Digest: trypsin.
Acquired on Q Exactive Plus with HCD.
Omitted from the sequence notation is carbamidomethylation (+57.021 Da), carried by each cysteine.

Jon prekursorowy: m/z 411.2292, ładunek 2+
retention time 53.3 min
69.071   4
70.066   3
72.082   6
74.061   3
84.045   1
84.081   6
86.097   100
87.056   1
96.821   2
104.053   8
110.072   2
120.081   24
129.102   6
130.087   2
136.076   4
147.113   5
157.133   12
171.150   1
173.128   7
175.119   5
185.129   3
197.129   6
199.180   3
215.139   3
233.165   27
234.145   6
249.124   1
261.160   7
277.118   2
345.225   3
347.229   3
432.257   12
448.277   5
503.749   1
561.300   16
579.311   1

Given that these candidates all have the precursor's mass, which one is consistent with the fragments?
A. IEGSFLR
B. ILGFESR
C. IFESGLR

The answer is IFESGLR, option C. How many b and y ions match? 1 for A, 1 for B and 5 for C.

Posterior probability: 98%
Peak labels:
84.045: imm. E-H2O
86.097: imm. L/I
120.081: imm. F
175.119: y1
233.165: a2
249.124: int(FE-CO)
261.160: b2
277.118: int(FE)
345.225: y3
432.257: y4
561.300: y5